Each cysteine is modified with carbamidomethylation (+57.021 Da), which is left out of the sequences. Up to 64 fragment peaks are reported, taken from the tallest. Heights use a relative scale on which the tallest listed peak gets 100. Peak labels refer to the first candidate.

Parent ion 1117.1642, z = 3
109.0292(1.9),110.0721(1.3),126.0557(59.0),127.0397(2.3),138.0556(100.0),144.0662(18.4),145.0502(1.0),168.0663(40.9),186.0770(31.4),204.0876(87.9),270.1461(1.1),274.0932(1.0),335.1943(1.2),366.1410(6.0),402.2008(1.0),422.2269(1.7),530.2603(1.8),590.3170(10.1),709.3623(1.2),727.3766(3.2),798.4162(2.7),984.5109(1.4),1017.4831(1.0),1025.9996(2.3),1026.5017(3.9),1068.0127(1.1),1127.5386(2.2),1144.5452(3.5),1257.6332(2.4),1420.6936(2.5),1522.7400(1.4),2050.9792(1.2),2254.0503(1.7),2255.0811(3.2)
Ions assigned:
mz,ion
110.07,immonium H
138.06,ox HexNAc fragment
144.07,ox HexNAc fragment
168.07,ox HexNAc-2H2O
186.08,ox HexNAc-H2O
204.09,ox HexNAc
270.15,b3-H2O
335.19,y3
366.14,ox HexHexNAc
402.20,b4
422.23,y4
530.26,b5
590.32,y6
709.36,y7-H2O
727.38,y7
798.42,y8
984.51,y10
1026.00,Y0^2
1026.50,Y0^2 13C
1127.54,Y1^2
1144.55,y11
1257.63,y12
1420.69,y13
2050.98,Y0
Peptide: SSLN[+1298.4760]QTYICSVAHPASSTK, 90%
Modifications: an N-glycan of composition HexNAc4Hex3 on N4; Chemical formula: C136H221N29O66S; Share of listed intensity explained: 82%; Bonds covered: 11 of 18; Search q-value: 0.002

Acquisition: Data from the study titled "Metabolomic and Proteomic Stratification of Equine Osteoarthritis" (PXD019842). The sample was prepared from Equus caballus. Peptides were produced with trypsin as the protease. The mass spectrometer used for acquisition was Q Exactive.